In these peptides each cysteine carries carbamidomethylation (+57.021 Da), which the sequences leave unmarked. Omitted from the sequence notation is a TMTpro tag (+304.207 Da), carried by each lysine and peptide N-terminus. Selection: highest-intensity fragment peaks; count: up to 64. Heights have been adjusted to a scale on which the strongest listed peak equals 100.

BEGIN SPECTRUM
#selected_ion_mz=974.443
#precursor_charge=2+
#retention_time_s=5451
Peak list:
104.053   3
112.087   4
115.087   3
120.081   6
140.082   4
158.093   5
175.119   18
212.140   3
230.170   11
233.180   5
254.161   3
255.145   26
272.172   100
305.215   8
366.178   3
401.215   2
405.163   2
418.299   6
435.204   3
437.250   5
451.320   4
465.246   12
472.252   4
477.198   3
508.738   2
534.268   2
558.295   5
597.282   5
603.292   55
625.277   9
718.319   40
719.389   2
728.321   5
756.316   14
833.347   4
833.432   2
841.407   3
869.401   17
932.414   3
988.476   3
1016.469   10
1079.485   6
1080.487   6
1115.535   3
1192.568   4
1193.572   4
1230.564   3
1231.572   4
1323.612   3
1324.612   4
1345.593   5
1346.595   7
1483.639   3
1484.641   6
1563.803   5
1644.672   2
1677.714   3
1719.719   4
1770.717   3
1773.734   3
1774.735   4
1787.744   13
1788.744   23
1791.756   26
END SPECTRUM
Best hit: CCMLFVDDMAEPR
Assignment confidence: secure
Monoisotopic mass: 1946.8683 Da
Intensity explained: 74%
Backbone bonds with an ion: 12 of 12
Protein's organism: Homo sapiens
Identified fragments: 104.053 imm M, 112.087 imm R-NH3, 120.081 imm F, 158.093 y1-NH3, 175.119 y1, 254.161 y2-H2O, 255.145 y2-NH3, 272.172 y2, 305.215 tag ion, 401.215 y3, 405.163 int. CML, 437.250 a1, 465.246 b1, 472.252 y4, 477.198 int. FVDD, 597.282 a2, 603.292 y5, 625.277 b2, 718.319 y6, 728.321 a3, 756.316 b3, 833.347 y7, 841.407 a4, 869.401 b4, 932.414 y8, 988.476 a5, 1016.469 b5, 1079.485 y9, 1080.487 y9 iso1, 1115.535 b6, 1192.568 y10, 1193.572 y10 iso1, 1230.564 b7, 1231.572 b7 iso1, 1323.612 y11, 1324.612 y11 iso1, 1345.593 b8, 1346.595 b8 iso1, 1483.639 y12

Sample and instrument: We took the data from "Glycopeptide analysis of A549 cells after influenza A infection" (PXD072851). Sample details: organism: Homo sapiens; influenza A virus; strain: A549; material: cells; fraction: F13. Proteins were digested with trypsin. Fragmentation was carried out by HCD.